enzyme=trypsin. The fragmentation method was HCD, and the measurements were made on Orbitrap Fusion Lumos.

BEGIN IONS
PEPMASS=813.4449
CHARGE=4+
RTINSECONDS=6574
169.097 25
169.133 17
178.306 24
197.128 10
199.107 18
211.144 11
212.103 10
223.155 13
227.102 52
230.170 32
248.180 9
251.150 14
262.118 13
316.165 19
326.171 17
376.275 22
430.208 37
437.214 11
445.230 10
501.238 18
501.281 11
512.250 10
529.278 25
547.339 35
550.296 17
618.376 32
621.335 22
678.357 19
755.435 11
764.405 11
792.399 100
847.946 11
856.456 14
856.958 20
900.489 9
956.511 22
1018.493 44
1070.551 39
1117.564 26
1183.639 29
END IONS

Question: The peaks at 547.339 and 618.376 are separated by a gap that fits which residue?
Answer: The spacing of 71.037 matches alanine (A), whose residue mass is 71.037.

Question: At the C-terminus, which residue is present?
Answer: Lysine, K.

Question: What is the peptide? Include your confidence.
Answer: HIADLAGNPEVILPVPAFNVINGGSHAGNK[+229.1629] (0.99)

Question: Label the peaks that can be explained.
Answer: y1 376.275, y3 547.339, y4 618.376, y5 755.435, y8 956.511, y9 1070.551, y10 1183.639, y15^2 856.456, b2 251.150, b4 437.214, b5 550.296, b6 621.335, b7 678.357, b8 792.399, b9^2 445.230, b10 1018.493, b11 1117.564, y15-17^2 847.946, b10-17^2 501.238, a2 223.155, a8 764.405, internal PA 169.097, internal PV-28 169.133, internal PV 197.128, internal PE-28 199.107, internal LP 211.144, internal NP 212.103, internal PE 227.102, internal FN 262.118, internal PAF 316.165, internal PEV 326.171, internal PAFN 430.208, internal PAFNV 529.278, cleaved tag 230.170, y15^2+i 856.958

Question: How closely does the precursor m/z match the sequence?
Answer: From the calculated m/z, 813.4438, an error of +1.3 ppm follows.

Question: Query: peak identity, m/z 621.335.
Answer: The peak at m/z 621.335 belongs to b6, i.e. the first 6 residues (HIADLA), charge 1+.

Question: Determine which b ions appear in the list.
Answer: b2, b4, b5, b6, b7, b8, b9, b10 and b11.

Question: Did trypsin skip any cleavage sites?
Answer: Missed cleavages: none.